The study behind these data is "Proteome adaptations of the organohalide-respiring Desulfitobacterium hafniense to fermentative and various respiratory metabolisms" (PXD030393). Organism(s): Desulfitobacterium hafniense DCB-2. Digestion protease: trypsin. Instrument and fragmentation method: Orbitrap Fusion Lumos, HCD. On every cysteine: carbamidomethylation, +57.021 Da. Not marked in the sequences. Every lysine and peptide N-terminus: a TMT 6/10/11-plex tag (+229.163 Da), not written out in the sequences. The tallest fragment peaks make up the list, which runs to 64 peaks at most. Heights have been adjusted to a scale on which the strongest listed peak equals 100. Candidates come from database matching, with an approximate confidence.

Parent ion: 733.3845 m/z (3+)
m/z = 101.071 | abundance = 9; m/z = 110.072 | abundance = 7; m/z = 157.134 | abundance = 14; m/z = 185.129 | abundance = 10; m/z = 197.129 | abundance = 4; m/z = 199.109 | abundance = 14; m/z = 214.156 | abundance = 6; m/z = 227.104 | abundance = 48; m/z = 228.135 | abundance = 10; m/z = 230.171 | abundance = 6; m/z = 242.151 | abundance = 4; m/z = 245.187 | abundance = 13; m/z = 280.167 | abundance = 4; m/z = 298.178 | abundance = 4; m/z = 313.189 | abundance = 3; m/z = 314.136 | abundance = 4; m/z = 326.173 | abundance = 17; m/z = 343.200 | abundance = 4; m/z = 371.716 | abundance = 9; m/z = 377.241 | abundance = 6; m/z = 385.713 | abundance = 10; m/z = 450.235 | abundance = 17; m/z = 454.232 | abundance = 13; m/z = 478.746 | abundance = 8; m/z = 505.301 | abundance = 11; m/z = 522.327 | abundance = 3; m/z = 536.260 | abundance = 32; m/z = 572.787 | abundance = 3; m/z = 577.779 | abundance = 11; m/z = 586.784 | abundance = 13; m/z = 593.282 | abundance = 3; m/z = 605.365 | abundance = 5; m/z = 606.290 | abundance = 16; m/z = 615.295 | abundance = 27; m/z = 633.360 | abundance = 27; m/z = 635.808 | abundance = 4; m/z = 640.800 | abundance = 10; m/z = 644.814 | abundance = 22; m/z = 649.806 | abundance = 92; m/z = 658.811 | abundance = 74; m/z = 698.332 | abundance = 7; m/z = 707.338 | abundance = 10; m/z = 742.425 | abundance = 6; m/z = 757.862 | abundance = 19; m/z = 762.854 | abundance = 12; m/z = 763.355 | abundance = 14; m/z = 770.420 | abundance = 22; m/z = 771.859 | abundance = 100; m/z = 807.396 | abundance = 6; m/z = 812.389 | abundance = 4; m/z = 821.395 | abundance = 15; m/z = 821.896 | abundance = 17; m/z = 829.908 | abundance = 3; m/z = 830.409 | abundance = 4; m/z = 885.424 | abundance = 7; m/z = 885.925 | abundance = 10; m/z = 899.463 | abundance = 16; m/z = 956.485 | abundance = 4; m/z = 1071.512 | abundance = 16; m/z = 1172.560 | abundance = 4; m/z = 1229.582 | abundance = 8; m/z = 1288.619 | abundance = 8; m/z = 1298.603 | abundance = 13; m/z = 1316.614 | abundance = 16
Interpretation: FQQHEGDTGSPEVQIALL
Posterior probability: 99%
PTMs: only the fixed ones | Precursor error: +4.5 ppm | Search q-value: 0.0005 | Protein's organism: Desulfitobacterium hafniense | Measured neutral mass: 2197.132 Da | Peptide ends: one end was not made by the enzyme
What each peak is: b12²⁺ = 771.859; b10-H2O²⁺ = 649.806; b10²⁺ = 658.811; PE internal = 227.104; b7²⁺ = 536.260; b9²⁺ = 615.295; b3 = 633.360; b4 = 770.420; PEV internal = 326.173; b5²⁺ = 450.235; b13²⁺ iso1 = 821.896; b7 = 1071.512; b10 = 1316.614; b5 = 899.463; b9-H2O²⁺ = 606.290; b13²⁺ = 821.395; IA-CO internal = 157.134; b12-H2O²⁺ iso1 = 763.355; PE-CO internal = 199.109; b10-H2O = 1298.603; b8²⁺ = 586.784; PEVQ internal = 454.232; y2 = 245.187; b12-H2O²⁺ = 762.854; b2 = 505.301; b8-H2O²⁺ = 577.779; IA internal = 185.129; b4²⁺ = 385.713; VQ internal = 228.135; b14²⁺ iso1 = 885.925; b11²⁺ = 707.338; immonium Q = 101.071; b6²⁺ = 478.746; a10 = 1288.619; b9 = 1229.582; b14²⁺ = 885.424; immonium H = 110.072; b11-H2O²⁺ = 698.332; QI-CO internal = 214.156; whole tag = 230.171; a4 = 742.425; b1 = 377.241; a3 = 605.365; SPE internal = 314.136; b6 = 956.485; QI internal = 242.151; b8 = 1172.560; b13-H2O²⁺ = 812.389; QIA internal = 313.189